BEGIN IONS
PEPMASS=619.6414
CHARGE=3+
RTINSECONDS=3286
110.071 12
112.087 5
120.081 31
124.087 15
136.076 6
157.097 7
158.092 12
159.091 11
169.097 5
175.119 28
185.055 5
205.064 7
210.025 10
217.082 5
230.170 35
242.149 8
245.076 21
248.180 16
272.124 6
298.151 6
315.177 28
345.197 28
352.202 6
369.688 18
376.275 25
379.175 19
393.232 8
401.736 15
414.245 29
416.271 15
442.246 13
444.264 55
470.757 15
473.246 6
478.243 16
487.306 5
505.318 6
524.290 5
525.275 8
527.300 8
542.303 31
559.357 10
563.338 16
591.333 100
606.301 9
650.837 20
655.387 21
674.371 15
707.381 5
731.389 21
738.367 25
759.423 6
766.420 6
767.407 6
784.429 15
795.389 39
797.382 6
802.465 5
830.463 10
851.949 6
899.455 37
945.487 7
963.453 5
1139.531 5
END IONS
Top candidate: (+229.16)-DVFM(+15.99)GVDELQVGM(+15.99)R (very high)
Formula: C76[13C]4H130N19[15N]O26S2
Calculated monoisotopic mass: 1855.9011 Da
Bonds covered: 10 of 13
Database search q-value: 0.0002
Peak annotations: 175.12 y1 | 379.18 y3 | 478.24 y4 | 606.30 y5 | 963.45 y8 | 345.20 b1 | 444.26 b2 | 591.33 b3 | 738.37 b4 | 795.39 b5 | 158.09 y1-NH3 | 315.18 y3-CH4SO | 414.25 y4-CH4SO | 542.30 y5-CH4SO | 655.39 y6-CH4SO | 784.43 y7-CH4SO | 899.46 y8-CH4SO | 674.37 b4-CH4SO | 731.39 b5-CH4SO | 830.46 b6-CH4SO | 945.49 b7-CH4SO | 416.27 a2 | 563.34 a3 | 272.12 int(GVD) | 112.09 imm(R-NH3) | 120.08 imm(F) | 230.17 whole tag

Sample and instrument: Cleavage enzyme: trypsin.